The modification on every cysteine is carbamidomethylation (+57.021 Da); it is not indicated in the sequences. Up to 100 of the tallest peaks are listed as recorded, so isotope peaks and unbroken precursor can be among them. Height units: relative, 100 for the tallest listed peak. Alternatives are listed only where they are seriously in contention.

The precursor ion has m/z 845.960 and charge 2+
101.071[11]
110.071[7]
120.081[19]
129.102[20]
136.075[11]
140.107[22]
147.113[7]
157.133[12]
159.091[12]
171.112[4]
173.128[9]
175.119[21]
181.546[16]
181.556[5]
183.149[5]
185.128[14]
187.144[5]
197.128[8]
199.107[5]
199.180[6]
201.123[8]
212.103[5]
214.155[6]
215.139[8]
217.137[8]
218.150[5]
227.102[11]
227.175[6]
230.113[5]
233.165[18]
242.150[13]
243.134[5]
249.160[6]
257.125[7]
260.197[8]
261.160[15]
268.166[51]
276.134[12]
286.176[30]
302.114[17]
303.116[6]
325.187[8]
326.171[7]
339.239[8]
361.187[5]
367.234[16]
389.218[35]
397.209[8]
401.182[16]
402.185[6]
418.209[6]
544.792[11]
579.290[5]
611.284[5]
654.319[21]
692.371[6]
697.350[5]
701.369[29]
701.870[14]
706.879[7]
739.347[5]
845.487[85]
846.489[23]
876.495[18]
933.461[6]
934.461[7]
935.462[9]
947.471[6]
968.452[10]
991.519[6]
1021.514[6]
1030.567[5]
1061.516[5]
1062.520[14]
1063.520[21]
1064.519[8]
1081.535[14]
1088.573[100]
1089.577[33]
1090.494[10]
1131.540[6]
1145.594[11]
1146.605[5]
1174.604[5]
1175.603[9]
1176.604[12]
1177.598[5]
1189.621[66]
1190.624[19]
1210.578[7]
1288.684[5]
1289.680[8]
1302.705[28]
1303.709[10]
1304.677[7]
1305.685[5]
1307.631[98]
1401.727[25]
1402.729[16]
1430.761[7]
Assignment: LFQITPDK(prop)IQFER
Match probability: 0.90
Formula: C79H123N19O22
Theoretical neutral mass: 1689.9090 Da
Share of listed intensity explained: 31%
Backbone bonds with an ion: 9 of 12
Precursor neutral mass: 1689.905 Da
Order not fixed by the main ion series: L1-F2, Q10-E12
Fragment matches: 175.119 y1, 579.290 y4, 692.371 y5, 876.495 y6, 991.519 y7, 1088.573 y8, 544.792 y8++, 1189.621 y9, 1302.705 y10, 1430.761 y11, 261.160 b2, 389.218 b3, 706.879 y11-H2O++, 233.165 a2, 397.209 int PDK(prop), 101.071 immonium Q, 120.081 immonium F, 1089.577 y8 13C, 1190.624 y9 13C, 1303.709 y10 13C

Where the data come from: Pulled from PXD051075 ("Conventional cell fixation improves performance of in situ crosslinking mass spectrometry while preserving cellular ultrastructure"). The study's record names Escherichia coli and Homo sapiens. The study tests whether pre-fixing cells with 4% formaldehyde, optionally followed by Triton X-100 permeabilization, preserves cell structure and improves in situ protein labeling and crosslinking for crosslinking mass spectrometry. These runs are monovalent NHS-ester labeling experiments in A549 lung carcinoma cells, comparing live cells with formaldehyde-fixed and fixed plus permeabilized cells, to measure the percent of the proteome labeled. The enzyme used for digestion was trypsin. Note that the data were acquired on Orbitrap Eclipse with HCD fragmentation.